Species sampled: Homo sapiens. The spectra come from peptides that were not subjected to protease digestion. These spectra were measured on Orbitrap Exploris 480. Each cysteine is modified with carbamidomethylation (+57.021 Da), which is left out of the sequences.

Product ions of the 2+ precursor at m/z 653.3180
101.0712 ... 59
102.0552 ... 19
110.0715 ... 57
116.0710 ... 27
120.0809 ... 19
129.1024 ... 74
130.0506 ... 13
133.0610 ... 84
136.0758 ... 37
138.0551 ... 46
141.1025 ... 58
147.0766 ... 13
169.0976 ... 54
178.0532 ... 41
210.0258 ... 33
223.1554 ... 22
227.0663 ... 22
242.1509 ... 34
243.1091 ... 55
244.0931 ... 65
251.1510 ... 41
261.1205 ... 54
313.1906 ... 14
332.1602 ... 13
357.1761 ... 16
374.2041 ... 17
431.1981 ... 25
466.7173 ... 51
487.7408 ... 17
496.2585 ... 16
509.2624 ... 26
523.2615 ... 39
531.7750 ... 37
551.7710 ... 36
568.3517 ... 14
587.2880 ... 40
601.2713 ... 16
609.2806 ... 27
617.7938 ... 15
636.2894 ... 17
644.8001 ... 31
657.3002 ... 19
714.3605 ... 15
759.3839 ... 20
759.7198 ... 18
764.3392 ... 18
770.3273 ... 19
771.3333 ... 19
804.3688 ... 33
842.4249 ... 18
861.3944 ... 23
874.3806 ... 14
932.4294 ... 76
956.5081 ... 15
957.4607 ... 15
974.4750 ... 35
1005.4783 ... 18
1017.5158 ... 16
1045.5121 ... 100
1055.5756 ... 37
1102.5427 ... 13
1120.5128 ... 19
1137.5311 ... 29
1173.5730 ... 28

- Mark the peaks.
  {"133.0610": "y1", "261.1205": "y2", "374.2041": "y3", "974.4750": "y8", "487.7408": "y8^2", "1137.5311": "y9", "617.7938": "y10^2", "169.0976": "b2", "332.1602": "b3", "657.3002": "b6", "804.3688": "b7", "932.4294": "b8", "466.7173": "b8^2", "1045.5121": "b9", "523.2615": "b9^2", "1173.5730": "b10", "587.2880": "b10^2", "243.1091": "y2-18", "244.0931": "y2-17", "357.1761": "y3-17", "1120.5128": "y9-17", "609.2806": "y10-17^2", "141.1025": "a2", "1017.5158": "a9", "644.8001": "prec-17^2", "242.1509": "int(QL)", "101.0712": "imm Q", "110.0715": "imm H", "120.0809": "imm F", "136.0758": "imm Y"}

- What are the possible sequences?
  APYSTHFQLQN
Chance of being right: 99%

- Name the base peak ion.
  The ion b9 gives the peak at m/z 1045.5121; it corresponds to the first 9 residues (APYSTHFQL), charge 1+.

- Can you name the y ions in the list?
  y1, y2, y3, y8, y9 and y10.